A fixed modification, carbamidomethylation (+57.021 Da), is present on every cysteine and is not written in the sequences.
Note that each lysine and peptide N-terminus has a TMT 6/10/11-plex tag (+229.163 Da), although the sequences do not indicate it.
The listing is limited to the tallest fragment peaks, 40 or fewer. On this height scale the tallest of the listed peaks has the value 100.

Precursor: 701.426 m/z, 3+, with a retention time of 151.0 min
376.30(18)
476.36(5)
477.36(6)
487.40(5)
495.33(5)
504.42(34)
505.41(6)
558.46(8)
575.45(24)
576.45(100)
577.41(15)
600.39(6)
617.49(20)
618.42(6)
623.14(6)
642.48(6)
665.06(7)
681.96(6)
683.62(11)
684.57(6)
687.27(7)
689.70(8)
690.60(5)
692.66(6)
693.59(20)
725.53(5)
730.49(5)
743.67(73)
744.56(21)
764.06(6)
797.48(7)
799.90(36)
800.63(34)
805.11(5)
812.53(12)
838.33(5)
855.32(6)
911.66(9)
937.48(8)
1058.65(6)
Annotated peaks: {"376.30": "y1+", "487.40": "y2-NH3+", "504.42": "y2+", "505.41": "y2+ isotope", "617.49": "y3+", "618.42": "y3+ isotope", "623.14": "b9++", "693.59": "y10-H2O++", "730.49": "y4+", "743.67": "b11++", "799.90": "b12++", "812.53": "b5+", "911.66": "b6+", "1058.65": "b7+"}
Best match: IDQLIVFGEQLIQK (confidence 0.99)
Formula: C92[13C]8H166N20[15N]2O26
Monoisotopic mass: 2101.2553 Da
Matched intensity: 44%
Bond coverage: 8 of 13
Protein: Nesprin-2 (SYNE2, Q8WXH0)
Location: 6300-6313
Residues whose order the peaks leave open: I1-I5, G8-E9

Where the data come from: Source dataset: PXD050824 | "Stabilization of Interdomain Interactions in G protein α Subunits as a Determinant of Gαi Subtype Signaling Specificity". This one is from Homo sapiens. Protease for the digest: trypsin. Fragmentation by CID; spectra measured on Orbitrap Fusion. Fragment m/z values are accurate only to about 0.5.